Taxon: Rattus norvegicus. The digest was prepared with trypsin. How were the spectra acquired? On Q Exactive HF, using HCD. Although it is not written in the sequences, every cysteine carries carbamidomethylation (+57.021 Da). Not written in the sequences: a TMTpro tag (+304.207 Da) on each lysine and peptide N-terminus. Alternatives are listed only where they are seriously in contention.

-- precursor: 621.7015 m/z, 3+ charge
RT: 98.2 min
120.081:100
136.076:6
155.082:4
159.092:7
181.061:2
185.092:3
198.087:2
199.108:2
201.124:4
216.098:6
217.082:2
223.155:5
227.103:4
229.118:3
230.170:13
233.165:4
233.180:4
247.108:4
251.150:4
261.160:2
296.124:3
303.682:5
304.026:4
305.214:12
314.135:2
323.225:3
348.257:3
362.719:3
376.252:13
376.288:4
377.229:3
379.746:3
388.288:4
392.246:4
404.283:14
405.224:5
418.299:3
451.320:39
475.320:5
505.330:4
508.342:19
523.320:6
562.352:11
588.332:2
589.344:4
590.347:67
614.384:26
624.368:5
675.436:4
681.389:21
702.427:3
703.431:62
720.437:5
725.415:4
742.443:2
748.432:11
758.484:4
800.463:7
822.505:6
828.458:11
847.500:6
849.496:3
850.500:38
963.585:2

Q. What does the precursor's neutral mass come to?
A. The neutral mass is 1862.083 Da, from (m/z − 1.00728) × 3.

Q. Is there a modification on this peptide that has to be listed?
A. Negative.

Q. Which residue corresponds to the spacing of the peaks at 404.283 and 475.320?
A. The spacing comes out at 71.037. That corresponds to alanine (A), residue mass 71.037.

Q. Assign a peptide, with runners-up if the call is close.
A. {"VADIFLASQYK": 0.99}

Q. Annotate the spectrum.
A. immonium F (120.081), b3 (590.347), b4 (703.431), y1 (451.320), b5 (850.500), y2 (614.384), b1 (404.283), tag ion (305.214), a3 (562.352), immonium Y (136.076), internal SQ (216.098), a5 (822.505), b2 (475.320), y3-NH3 (725.415), a4 (675.436), internal IF-CO (233.165), internal DI-CO (201.124), a1 (376.288), internal DI (229.118), internal IF (261.160), y3 (742.443), internal SQ-H2O (198.087), b6 (963.585)
Likely also present: AFTGFIVEADTPGIHIGK (4+), giving y2 (508.342), b2 (523.320), b3 (624.368), b4 (681.389), y4 (758.484), b5 (828.458)